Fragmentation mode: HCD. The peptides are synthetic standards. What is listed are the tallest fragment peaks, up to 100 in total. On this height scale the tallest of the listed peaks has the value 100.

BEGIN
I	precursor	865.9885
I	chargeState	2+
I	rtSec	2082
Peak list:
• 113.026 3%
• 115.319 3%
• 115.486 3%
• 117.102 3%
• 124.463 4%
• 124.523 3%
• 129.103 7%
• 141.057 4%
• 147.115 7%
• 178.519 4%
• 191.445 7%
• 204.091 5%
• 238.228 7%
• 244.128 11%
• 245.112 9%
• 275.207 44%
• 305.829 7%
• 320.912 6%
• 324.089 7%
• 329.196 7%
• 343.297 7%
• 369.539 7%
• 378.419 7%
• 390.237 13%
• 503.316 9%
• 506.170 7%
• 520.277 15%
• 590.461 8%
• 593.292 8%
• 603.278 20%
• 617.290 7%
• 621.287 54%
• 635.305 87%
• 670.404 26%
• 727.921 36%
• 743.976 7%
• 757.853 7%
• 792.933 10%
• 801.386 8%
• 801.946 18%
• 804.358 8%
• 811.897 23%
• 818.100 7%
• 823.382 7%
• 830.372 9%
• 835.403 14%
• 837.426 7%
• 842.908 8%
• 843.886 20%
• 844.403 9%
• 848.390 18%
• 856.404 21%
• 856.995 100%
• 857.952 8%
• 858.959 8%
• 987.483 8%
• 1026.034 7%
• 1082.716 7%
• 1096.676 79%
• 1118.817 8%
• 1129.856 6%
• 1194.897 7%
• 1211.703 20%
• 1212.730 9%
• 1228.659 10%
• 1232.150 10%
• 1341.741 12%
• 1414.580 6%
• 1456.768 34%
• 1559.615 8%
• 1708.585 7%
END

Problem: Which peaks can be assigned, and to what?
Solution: 147.115 y1 | 275.207 y2 | 390.237 y3 | 503.316 y4 | 1096.676 y10 | 1211.703 y11 | 670.404 y12++ | 727.921 y13++ | 520.277 b4 | 635.305 b5 | 1228.659 b11 | 1341.741 b12 | 1456.768 b13 | 792.933 b14++ | 129.103 y1-H2O | 617.290 b5-H2O | 856.995 precursor-H2O++ | 244.128 internal DK

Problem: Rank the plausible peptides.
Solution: IYDKDPLGNVLIDKK 0.99

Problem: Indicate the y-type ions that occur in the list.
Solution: y1, y2, y3, y4, y10, y11, y12 and y13.

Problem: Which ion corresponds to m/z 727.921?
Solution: m/z 727.921 is due to y13++, that is, the last 13 residues (DKDPLGNVLIDKK), charge 2+.

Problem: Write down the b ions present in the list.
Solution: b4, b5, b11, b12, b13 and b14.